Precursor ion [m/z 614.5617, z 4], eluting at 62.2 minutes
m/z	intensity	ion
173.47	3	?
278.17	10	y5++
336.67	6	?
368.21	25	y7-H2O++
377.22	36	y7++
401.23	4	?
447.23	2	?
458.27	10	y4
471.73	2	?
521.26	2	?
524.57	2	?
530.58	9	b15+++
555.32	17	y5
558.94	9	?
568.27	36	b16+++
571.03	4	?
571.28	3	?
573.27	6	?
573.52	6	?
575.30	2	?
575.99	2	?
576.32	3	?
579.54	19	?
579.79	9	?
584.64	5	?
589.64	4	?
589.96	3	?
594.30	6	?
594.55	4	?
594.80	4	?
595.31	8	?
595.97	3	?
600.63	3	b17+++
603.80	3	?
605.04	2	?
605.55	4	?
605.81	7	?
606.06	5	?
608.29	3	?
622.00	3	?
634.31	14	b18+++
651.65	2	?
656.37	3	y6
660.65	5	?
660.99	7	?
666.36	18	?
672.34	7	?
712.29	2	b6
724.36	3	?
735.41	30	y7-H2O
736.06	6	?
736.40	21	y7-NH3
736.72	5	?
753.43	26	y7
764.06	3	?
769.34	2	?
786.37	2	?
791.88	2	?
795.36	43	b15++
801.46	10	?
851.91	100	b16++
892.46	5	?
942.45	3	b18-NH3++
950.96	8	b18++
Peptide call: AC(cam)SQQHPGQRPSPSALPTPPVSR
ID confidence: fairly high, 90%
Mods: carbamidomethylation on C2
Error: -0.4 ppm
Matched intensity: 63%
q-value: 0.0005
From protein: Muscular LMNA-interacting protein (Mlip, Q5FW52)
Protein positions: 600-622
Taxon: Mus musculus
Neutral mass: 2454.218 Da
Residues whose order the peaks leave open: A1-H6, P7-A15, P20-R23

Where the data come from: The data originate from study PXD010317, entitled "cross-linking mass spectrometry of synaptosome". Species: Mus musculus. Proteins were cut into peptides with trypsin. MS2 spectra: CID, acquired on LTQ Orbitrap Elite.